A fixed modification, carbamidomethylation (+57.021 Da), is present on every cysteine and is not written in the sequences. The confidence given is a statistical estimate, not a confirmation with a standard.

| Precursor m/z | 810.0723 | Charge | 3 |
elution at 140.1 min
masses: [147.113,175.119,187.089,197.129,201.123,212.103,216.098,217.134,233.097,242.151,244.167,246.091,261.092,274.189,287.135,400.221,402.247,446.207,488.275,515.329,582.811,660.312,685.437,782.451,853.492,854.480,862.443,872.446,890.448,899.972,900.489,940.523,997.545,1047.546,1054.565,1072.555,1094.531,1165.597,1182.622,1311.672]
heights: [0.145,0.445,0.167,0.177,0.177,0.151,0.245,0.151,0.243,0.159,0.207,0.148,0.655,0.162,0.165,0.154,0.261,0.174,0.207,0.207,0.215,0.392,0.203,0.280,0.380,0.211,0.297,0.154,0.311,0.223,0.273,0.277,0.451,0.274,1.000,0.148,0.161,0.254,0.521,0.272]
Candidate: MELSQAIVNMEQGGSAD[-18.0106]GLLQVR (prob. 0.90)
Modified residues: dehydration on D17
Chemical formula: C101H170N30O35S2
Theoretical neutral mass: 2427.1886 Da
Intensity explained: 69%
Cleavages seen: 15 of 22
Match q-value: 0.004
Precursor neutral mass: 2427.195 Da
Residues whose order the peaks leave open: M1-E2, L3-A6, I7-V8, N9-M10, G18-L19
Fragment ions: 1054.565 y11+ | 261.092 b2+ | 1182.622 y12+ | 997.545 y10+ | 175.119 y1+ | 660.312 b6+ | 853.492 y8+ | 782.451 y7+ | 940.523 y9+ | 1311.672 y13+ | 402.247 y3+ | 1165.597 y12-NH3+ | 216.098 internal-SQ | 233.097 a2+ | 582.811 y12-H2O++ | 515.329 y4+ | 685.437 y6+ | 201.123 internal-LS | 287.135 internal-SQA | 274.189 y2+ | 242.151 internal-LQ | 872.446 b8+ | 400.221 internal-LSQA | 246.091 internal-NM

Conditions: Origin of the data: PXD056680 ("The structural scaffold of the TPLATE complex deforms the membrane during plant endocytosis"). The sample was prepared from Arabidopsis thaliana. The digestion used trypsin.